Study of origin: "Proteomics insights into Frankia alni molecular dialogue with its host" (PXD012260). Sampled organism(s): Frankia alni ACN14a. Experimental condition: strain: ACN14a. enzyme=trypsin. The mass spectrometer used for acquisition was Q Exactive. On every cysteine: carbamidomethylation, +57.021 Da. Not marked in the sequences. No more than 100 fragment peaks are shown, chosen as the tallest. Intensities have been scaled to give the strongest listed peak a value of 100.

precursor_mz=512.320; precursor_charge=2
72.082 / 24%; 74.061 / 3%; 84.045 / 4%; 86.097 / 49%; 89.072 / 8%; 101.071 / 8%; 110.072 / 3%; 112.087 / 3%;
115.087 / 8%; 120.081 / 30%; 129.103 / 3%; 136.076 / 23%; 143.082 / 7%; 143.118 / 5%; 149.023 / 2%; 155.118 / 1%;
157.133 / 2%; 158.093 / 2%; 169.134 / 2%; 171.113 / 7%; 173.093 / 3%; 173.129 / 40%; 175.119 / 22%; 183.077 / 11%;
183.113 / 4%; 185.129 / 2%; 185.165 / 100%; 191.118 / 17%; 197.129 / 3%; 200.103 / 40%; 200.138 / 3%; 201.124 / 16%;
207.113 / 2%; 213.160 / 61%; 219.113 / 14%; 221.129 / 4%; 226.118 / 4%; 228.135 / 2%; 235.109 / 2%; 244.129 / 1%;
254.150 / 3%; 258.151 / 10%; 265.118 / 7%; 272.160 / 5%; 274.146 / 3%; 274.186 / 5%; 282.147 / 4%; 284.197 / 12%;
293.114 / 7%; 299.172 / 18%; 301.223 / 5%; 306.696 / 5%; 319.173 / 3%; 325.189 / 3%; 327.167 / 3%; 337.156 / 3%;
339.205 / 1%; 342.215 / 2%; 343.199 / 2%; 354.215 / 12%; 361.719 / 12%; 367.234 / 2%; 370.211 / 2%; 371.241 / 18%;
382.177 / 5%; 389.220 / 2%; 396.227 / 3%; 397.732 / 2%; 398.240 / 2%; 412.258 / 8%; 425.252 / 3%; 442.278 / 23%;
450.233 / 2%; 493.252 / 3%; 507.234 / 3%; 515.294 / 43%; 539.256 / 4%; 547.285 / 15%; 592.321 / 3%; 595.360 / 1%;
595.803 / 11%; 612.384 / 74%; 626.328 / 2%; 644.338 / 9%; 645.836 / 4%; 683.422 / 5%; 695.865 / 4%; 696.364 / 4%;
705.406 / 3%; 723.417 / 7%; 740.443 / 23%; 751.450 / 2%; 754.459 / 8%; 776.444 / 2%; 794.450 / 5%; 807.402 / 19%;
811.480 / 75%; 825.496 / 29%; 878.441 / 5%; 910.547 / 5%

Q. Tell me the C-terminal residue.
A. R, arginine.

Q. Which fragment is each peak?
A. 175.119 = y1 +R, 274.186 = y2 +V, 371.241 = y3 +P, 442.278 = y4 +A, 612.384 = y6 +VA, 306.696 = y6++, 740.443 = y7 +Q, 811.480 = y8 +A, 910.547 = y9 +V, 213.160 = b2 +LV, 284.197 = b3 +A, 412.258 = b4 +Q, 158.093 = y1-NH3, 354.215 = y3-NH3, 425.252 = y4-NH3, 595.360 = y6-NH3, 723.417 = y7-NH3, 794.450 = y8-NH3, 397.732 = y8-NH3++, 185.165 = a2, 115.087 = int. AA-CO, 143.082 = int. AA, 143.118 = int. VA-CO, 169.134 = int. PV-CO, 171.113 = int. VA, 197.129 = int. PV, 200.103 = int. AQ, 200.138 = int. QV-CO, 228.135 = int. QV, 299.172 = int. VAQ, 339.205 = int. VAAP, 370.211 = int. AQVA, 398.240 = int. VAQV, 72.082 = imm. V, 84.045 = imm. Q-NH3, 86.097 = imm. L/I, 101.071 = imm. Q, 112.087 = imm. R-NH3

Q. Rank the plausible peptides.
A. LVAQVAAPVR 99%
Probably co-isolated: TVAAAPQLVR (2+, m/z 513.31): 201.124 = b2, 272.160 = b3, 343.199 = b4, 683.422 = y6, 754.459 = y7, 825.496 = y8